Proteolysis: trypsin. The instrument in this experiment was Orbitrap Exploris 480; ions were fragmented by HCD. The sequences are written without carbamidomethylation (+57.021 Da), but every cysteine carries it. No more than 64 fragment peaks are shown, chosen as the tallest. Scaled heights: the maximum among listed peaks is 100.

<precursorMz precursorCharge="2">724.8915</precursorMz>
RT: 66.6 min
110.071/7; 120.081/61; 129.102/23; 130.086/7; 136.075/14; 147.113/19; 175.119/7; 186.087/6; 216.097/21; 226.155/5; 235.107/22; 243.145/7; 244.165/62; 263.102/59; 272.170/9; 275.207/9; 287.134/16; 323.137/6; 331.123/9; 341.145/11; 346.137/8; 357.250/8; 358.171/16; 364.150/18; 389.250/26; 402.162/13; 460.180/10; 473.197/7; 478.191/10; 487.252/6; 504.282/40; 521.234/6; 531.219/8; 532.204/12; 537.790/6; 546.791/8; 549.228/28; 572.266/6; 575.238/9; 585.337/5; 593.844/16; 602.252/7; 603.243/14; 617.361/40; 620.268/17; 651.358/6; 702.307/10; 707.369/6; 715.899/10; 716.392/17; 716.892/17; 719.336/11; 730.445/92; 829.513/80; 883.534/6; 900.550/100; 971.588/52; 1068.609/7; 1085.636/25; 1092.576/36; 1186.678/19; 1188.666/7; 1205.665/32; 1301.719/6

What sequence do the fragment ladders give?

The precursor at m/z 724.8915, charge 2+, has a neutral mass of 1447.768 Da.

From the C-terminus, the y series, with water plus one proton (19.018) as its origin:
y1 147.113: +128.095 = K
y2 275.207: +128.094 = K
y3 389.250: +114.043 = N
y4 504.282: +115.032 = D
y5 617.361: +113.079 = L/I
y6 730.445: +113.084 = L/I
y7 829.513: +99.068 = V
y8 900.550: +71.037 = A
y9 971.588: +71.038 = A
y10 1085.636: +114.048 = N
y11 1186.678: +101.042 = T
Subtracting the last y ion from MH+: 262.10 = a gap that fits D + F, or M + M (order open)

From the N-terminus, the b series, with one proton (1.007) as its origin:
b2 263.102: +262.095 = a gap that fits D + F, or M + M (order open)
b3 364.150: +101.048 = T
b4 478.191: +114.041 = N
b5 549.228: +71.037 = A
b6 620.268: +71.040 = A
b7 719.336: +99.068 = V

The steps fix [262.095 Da]TNAAVLLDNKK, where a mass stands for residues that they leave open. Read L as L or I.

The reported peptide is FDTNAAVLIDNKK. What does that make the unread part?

262.095 Da is FD, whose residues add up to 262.095.
Calculated mass 1447.767 Da; observed 1447.768 Da.

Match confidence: very high, 99%
Assignments:
- y8, 900.55
- y6, 730.45
- y7, 829.51
- imm(F), 120.08
- b2, 263.10
- y9, 971.59
- y4, 504.28
- y5, 617.36
- b5, 549.23
- y3, 389.25
- y10, 1085.64
- y1-H2O, 129.10
- a2, 235.11
- int TN, 216.10
- y11, 1186.68
- y1, 147.11
- b3, 364.15
- b6, 620.27
- y11^2+, 593.84
- int DNK, 358.17
- int TNA, 287.13
- b6-NH3, 603.24
- int DTNA, 402.16
- b5-NH3, 532.20
- b7, 719.34
- b4-H2O, 460.18
- b7-NH3, 702.31
- b4, 478.19
- y2, 275.21
- int DTN, 331.12
- b3-H2O, 346.14
- b5-H2O, 531.22
- b6-H2O, 602.25
- y1-NH3, 130.09
- int NK, 243.15
- y10-NH3, 1068.61
- int NA, 186.09
- y12^2+, 651.36
- a5, 521.23
- y4-NH3, 487.25